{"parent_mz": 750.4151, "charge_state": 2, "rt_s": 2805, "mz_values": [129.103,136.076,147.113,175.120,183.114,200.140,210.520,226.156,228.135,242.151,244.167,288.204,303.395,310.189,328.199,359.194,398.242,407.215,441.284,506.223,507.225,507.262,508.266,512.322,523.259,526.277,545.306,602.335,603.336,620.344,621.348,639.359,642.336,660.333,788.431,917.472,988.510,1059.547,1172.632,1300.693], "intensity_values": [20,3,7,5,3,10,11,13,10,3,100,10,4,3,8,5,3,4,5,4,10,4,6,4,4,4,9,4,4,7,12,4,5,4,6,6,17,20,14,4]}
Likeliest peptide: AKQLAAEKDQEIR
Reliability: secure, 99%
Modified residues: none
Molecular formula: C63H110N20O22
Precursor error: +3.5 ppm
Backbone bonds with an ion: 10 of 12
From protein: Electron transfer flavoprotein-ubiquinone oxidoreductase (Etf-QO, Q7JWF1)
Position in protein: 76-88
Precursor neutral mass: 1498.816 Da
Residues whose order the peaks leave open: A1-K2, Q10-E11
What each peak is: 175.120 y1, 183.114 b2-NH3, 200.140 b2, 288.204 y2, 310.189 b3-H2O, 328.199 b3, 441.284 b4, 512.322 b5, 545.306 y4, 642.336 y11-NH3^2, 660.333 y5, 788.431 y6, 917.472 y7, 988.510 y8, 1059.547 y9, 1172.632 y10, 1300.693 y11

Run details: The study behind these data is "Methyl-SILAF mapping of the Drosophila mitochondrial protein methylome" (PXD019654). Organism(s): Drosophila melanogaster. Cleaved with trypsin. Fragmentation method: HCD.